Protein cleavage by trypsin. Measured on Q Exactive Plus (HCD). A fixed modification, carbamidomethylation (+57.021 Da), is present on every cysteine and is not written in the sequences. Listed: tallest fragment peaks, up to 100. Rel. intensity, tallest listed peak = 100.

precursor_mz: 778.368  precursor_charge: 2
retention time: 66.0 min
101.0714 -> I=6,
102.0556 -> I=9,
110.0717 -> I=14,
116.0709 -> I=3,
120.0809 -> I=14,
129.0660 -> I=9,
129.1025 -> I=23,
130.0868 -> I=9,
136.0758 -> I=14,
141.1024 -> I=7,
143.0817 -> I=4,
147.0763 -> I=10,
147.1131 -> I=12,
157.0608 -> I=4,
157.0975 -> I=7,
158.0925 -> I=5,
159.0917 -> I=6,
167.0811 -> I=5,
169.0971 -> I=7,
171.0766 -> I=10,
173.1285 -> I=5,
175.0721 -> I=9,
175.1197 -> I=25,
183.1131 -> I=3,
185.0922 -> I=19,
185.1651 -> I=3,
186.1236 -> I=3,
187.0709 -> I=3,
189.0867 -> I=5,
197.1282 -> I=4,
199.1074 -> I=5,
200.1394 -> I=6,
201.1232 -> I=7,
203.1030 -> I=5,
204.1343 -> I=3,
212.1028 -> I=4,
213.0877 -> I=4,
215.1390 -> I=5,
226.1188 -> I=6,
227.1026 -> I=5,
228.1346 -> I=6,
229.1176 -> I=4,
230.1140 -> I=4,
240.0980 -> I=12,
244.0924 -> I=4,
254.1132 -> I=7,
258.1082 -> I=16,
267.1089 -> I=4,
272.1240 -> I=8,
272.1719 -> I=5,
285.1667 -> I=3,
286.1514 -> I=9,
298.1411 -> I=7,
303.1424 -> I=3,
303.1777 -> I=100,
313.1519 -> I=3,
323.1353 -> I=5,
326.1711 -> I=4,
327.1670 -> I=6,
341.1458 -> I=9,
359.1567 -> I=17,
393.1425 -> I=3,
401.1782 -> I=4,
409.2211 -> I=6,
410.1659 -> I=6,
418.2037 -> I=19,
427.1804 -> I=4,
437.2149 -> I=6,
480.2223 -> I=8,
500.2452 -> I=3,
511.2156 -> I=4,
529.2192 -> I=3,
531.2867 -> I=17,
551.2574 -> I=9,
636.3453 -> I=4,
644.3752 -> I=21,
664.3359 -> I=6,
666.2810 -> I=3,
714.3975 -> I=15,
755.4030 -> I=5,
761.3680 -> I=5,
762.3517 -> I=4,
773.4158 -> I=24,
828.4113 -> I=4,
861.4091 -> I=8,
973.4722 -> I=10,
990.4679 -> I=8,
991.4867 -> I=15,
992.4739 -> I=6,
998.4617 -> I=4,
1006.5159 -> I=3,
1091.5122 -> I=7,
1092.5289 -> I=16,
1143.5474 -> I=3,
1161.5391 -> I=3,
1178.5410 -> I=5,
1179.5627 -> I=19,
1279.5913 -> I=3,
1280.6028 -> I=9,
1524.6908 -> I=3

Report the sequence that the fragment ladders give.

Precursor m/z 778.368, charge 2+, neutral mass 1554.721 Da.

We read the y series from the C-terminus, starting from water plus a proton (19.018):
y1 175.1197: +156.1019 = R
y2 303.1777: +128.0580 = Q
y3 418.2037: +115.0260 = D
y4 531.2867: +113.0830 = L/I
y5 644.3752: +113.0885 = L/I
y6 773.4158: +129.0406 = E
y? 991.4867: +218.0709 = a mass that would fit A + M(+15.99), or M + S
y? 1092.5289: +101.0422 = T
y? 1179.5627: +87.0338 = S
y? 1280.6028: +101.0401 = T
Interval from the last y ion to the full peptide (MH+): 275.13 = a mass that would fit F + Q, or K + M(+15.99)

These steps get as far as <275.13>TST<218.0709>ELLDQR, leaving the gaps open. Each L may be isoleucine.

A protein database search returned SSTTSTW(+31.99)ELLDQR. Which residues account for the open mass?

SST accounts for the 275.13 gap (calc. 275.112).
W(+31.99) accounts for the 218.0709 gap (calc. 218.069).
Calculated mass 1554.716 Da; observed 1554.721 Da.

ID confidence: probable, 90%
Peaks accounted for: 101.0714 [imm. Q], 102.0556 [imm. E], 147.0763 [a2], 157.0608 [b2-H2O], 158.0925 [y1-NH3], 159.0917 [imm. W], 171.0766 [internal ST-H2O], 175.0721 [b2], 175.1197 [y1], 185.0922 [internal TT-H2O], 189.0867 [internal ST], 201.1232 [internal LD-CO], 203.1030 [internal TT], 229.1176 [internal LD], 244.0924 [internal DQ], 258.1082 [b3-H2O], 285.1667 [y2-H2O], 286.1514 [y2-NH3], 303.1777 [y2], 359.1567 [b4-H2O], 401.1782 [y3-NH3], 418.2037 [y3], 531.2867 [y4], 644.3752 [y5], 755.4030 [y6-H2O], 773.4158 [y6], 973.4722 [y7-H2O], 991.4867 [y7], 1092.5289 [y8], 1161.5391 [y9-H2O], 1179.5627 [y9], 1280.6028 [y10]